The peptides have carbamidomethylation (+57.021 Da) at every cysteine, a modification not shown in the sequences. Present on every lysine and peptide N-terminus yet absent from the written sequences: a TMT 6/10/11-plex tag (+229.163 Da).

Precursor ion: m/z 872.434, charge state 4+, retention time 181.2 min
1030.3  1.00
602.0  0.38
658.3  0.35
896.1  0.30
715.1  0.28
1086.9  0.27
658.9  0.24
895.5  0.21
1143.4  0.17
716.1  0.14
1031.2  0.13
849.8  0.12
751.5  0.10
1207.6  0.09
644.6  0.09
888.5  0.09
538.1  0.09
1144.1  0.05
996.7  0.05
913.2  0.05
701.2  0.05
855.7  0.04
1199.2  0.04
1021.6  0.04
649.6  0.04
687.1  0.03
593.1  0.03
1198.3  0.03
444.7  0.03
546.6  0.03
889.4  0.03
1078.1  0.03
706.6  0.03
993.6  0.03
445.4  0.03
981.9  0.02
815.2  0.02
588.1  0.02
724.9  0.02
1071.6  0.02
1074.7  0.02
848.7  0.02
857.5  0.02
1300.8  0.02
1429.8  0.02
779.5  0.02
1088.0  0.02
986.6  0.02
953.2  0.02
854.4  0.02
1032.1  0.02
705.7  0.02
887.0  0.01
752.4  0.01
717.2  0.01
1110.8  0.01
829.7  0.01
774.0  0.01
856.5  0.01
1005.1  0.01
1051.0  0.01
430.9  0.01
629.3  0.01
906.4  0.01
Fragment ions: 1030.3: y19++; 602.0: b7++; 658.3: b8++; 715.1: b9++; 1086.9: y20++; 895.5: y16++; 1143.4: y21++; 849.8: b12++; 751.5: b4; 1207.6: y22++; 888.5: b5; 538.1: b6++; 687.1: y19+++; 1198.3: y22-H2O++; 444.7: b5++; 724.9: y20+++; 1074.7: b6; 752.4: b4 isotope
Match: CVFDHWQILPGDPFDNSSRPSQVVAETR
Assignment confidence: firm
Molecular formula: C151[13C]4H233N42[15N]O47S; Theoretical neutral mass: 3485.6989 Da; Bonds covered: 7 of 27; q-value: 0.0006; From protein: Elongation factor 2 (EEF2, P13639); Position in protein: 812-839; Specificity: one end was not made by the enzyme; Order not fixed by the main ion series: C1-D4, P10-D12, P13-R28

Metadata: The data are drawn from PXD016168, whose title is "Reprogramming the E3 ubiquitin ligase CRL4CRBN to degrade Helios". The analysed material came from Homo sapiens. Recorded for this sample: run type: fraction series; strain: Jurkat; material: cells; health: T-cell acute lymphoblastic leukemia cell line; time: 4 hours; tmt channels: vehicle (DMSO) x3, ALV1 1 µM, ALV2 1 µM; fraction: 19. Protein digestion was performed with trypsin. The peptide ions were fragmented by CID; the mass spectrometer was Orbitrap Fusion Lumos. Fragments were measured at unit resolution, so match them within 0.5 m/z.